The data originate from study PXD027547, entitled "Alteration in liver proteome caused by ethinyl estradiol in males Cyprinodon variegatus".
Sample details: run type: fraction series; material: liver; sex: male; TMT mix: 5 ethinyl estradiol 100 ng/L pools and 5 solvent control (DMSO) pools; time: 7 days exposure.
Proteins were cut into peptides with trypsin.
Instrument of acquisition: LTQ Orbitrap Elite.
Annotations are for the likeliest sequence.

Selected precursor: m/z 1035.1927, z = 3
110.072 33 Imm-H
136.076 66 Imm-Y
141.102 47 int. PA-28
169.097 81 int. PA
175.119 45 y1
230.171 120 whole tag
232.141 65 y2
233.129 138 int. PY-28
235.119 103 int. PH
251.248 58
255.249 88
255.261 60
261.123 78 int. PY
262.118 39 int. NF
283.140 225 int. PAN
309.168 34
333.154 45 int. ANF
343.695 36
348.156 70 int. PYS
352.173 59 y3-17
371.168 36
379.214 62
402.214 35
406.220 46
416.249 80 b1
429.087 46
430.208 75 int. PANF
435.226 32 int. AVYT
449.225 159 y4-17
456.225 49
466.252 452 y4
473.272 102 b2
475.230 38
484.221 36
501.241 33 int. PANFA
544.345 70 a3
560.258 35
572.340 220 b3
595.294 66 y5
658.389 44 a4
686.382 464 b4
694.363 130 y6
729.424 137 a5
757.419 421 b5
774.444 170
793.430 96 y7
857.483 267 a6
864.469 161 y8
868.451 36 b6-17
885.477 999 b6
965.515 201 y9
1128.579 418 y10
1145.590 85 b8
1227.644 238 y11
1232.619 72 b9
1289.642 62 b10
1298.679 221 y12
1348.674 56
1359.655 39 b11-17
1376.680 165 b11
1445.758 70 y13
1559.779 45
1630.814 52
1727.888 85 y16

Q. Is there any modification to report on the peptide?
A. Yes, the peptide bears a TMT 6/10/11-plex tag on the N-terminus.

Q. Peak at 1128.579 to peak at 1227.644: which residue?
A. The difference is 99.065, which corresponds to valine (V), residue mass 99.068.

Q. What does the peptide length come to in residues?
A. 27 residues long.

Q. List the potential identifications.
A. (tmt)-WGVNAQPYSGSPANFAVYTAVVEPHGR
How sure: confident, 99%
Close rivals: none in contention

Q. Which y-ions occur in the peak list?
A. y1, y2, y4, y5, y6, y7, y8, y9, y10, y11, y12, y13 and y16.

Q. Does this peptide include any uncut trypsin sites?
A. The peptide contains none.

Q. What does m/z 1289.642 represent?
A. The peak at m/z 1289.642 is b10: the first 10 residues (WGVNAQPYSG), charge 1+.

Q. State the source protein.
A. Serine hydroxymethyltransferase (A0A3Q2EBC7), residues 110 to 136.